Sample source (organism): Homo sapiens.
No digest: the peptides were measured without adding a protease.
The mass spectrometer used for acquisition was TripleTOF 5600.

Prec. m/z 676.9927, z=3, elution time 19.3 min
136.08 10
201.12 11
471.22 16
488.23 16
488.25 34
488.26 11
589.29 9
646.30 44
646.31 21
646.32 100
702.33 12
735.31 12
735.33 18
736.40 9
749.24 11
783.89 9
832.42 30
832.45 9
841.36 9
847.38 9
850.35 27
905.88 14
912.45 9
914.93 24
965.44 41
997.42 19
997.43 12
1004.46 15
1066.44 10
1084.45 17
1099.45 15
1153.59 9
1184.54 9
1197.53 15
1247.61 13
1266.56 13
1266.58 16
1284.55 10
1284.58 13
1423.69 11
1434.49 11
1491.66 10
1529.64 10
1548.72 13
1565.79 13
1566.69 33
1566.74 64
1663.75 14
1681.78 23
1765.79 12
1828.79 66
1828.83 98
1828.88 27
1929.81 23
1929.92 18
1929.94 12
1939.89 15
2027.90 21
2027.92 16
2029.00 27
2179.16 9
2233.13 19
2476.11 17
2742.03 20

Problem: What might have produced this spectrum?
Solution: {"VTFDYRGWGDSVGTPSER": 0.99}

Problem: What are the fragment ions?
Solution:
136.08  Y immonium
201.12  b2
471.22  y4-NH3
488.25  y4
589.29  y5
646.32  y6
702.33  y13++
783.89  y14++
832.42  y8
841.36  y15++
905.88  y16-H2O++
914.93  y16++
965.44  y17++
1004.46  y10
1197.53  b10
1247.61  y12
1266.56  b11-H2O
1284.58  b11
1548.72  y14-H2O
1566.74  y14
1663.75  y15-H2O
1681.78  y15
1828.83  y16
1929.92  y17

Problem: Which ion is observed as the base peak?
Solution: mz=646.32; ion=y6; description=the last 6 residues (GTPSER), charge 1+

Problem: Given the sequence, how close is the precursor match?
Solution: The error is +11.1 ppm, given a calculated m/z of 676.9852.